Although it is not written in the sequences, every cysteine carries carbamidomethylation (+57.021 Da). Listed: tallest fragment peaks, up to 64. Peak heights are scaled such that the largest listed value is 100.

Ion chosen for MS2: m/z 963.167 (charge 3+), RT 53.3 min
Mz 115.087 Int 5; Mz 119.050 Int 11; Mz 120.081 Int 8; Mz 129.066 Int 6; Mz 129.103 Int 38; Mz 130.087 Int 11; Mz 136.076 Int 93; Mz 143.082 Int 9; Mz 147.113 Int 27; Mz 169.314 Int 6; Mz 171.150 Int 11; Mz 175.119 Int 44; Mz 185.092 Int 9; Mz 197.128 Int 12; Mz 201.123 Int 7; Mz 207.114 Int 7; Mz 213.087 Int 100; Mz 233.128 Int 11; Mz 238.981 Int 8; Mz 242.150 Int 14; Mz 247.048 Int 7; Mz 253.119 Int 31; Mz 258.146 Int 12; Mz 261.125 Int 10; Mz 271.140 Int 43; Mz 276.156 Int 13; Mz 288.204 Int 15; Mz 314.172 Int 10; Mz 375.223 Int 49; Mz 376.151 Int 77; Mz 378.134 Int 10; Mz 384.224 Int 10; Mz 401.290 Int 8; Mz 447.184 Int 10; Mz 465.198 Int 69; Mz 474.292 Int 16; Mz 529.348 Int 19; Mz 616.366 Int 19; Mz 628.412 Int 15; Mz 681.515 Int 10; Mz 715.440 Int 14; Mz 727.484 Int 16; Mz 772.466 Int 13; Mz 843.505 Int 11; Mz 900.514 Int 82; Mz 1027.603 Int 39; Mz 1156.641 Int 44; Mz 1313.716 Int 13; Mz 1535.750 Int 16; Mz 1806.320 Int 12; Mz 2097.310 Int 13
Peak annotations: {"147.113": "y1", "276.156": "y2", "375.223": "y3", "474.292": "y4", "616.366": "y6", "715.440": "y7", "900.514": "y10", "129.103": "y1-H2O", "130.087": "y1-NH3", "258.146": "y2-H2O", "242.150": "int VAA", "271.140": "int AAQ", "384.224": "int AAQL"}
Assignment: [Carbamyl]-MVLEVCQAVSQRAAQLCGAGVAAVVEK
Estimated probability: 0.90
Molecular formula: C120H207N37O39S3; Share of listed intensity explained: 30%; Bonds covered: 7 of 26; Protein: Hexokinase-3 (HK3, P52790); Protein positions: 824-850; Species: Homo sapiens; Measured neutral mass: 2886.479 Da; Order not shown by the fragments: M1-C17, G18-G20

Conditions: organism=Homo sapiens. MS2 fragmentation method: HCD.